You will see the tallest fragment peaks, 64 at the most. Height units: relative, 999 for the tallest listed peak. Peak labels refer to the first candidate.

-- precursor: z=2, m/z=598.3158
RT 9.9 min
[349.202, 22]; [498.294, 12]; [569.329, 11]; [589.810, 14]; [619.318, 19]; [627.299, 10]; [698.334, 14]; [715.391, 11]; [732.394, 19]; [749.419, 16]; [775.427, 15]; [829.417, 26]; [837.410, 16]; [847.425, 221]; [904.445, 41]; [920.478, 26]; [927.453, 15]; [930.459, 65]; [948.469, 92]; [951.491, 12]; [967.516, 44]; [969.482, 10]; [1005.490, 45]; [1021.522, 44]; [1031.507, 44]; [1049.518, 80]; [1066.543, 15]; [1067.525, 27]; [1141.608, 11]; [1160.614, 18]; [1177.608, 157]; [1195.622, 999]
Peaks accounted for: 349.202 = y3 +TTK, 627.299 = y5 +YD, 698.334 = y6 +A, 967.516 = y8 +IR, 1066.543 = y9 +V, 498.294 = b4, 569.329 = b5 +A, 732.394 = b6 +Y, 847.425 = b7 +D, 948.469 = b8 +T, 1049.518 = b9 +T, 837.410 = y7-17, 715.391 = b6-17, 829.417 = b7-18, 930.459 = b8-18, 1031.507 = b9-18, 920.478 = a8, 1021.522 = a9, 589.810 = precursor-17^2+, 1195.622 = precursor
Candidate peptides:
* EVIRAYDTTK | 0.99
Modified residues: none; Formula: C52H86N14O18; Bonds covered: 8 of 9; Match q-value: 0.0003; Neutral mass: 1194.617 Da; Order taken from the database: I3-R4

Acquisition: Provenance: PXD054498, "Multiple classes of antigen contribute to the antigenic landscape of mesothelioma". Derived from Homo sapiens. Sample details: material: pleural effusion cells; clinical group: epithelioid malignant pleural mesothelioma; extract: HLA class I peptides (W6/32 immunoprecipitation). The peptides went into the measurement without being digested by a protease. Measured on Bruker Daltonics timsTOF series.